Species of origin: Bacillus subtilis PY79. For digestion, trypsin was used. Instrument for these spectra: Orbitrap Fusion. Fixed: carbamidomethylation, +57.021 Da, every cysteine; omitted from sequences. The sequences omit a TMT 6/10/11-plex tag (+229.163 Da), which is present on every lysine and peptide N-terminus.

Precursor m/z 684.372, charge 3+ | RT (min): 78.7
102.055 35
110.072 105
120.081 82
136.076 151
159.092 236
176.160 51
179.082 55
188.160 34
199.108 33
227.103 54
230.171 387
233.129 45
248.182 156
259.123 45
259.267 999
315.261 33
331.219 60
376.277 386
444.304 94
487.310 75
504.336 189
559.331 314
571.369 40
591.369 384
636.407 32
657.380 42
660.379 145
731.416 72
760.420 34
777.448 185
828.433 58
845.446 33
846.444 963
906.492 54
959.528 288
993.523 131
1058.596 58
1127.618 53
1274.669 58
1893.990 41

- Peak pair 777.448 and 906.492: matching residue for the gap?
  The gap equals 129.044 and corresponds to glutamate (E), which has a residue mass of 129.043.

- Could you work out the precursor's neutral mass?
  Using (m/z − 1.00728) × 3, the mass is 2050.094 Da.

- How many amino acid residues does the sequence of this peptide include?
  Residues: 14.

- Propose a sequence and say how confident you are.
  1. TLN[Deamidated]TADIVSEWSQK, probability 0.99

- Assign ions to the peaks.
  376.28 -> y1 | 504.34 -> y2 | 591.37 -> y3 | 777.45 -> y4 | 906.49 -> y5 | 993.52 -> y6 | 331.22 -> b1 | 444.30 -> b2 | 559.33 -> b3 | 660.38 -> b4 | 731.42 -> b5 | 846.44 -> b6 | 959.53 -> b7 | 1058.60 -> b8 | 1274.67 -> b10 | 487.31 -> y2-NH3 | 760.42 -> y4-NH3 | 828.43 -> b6-H2O | 1127.62 -> b9-H2O | 102.06 -> Imm-E | 159.09 -> Imm-W | 230.17 -> tag ion

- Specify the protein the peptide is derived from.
  Tyrosine--tRNA ligase 1 (tyrS1, P22326), residues 88 to 101.

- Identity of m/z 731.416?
  At m/z 731.416: b5, corresponding to the first 5 residues (TLNTA), charge 1+.

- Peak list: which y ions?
  y1, y2, y3, y4, y5 and y6.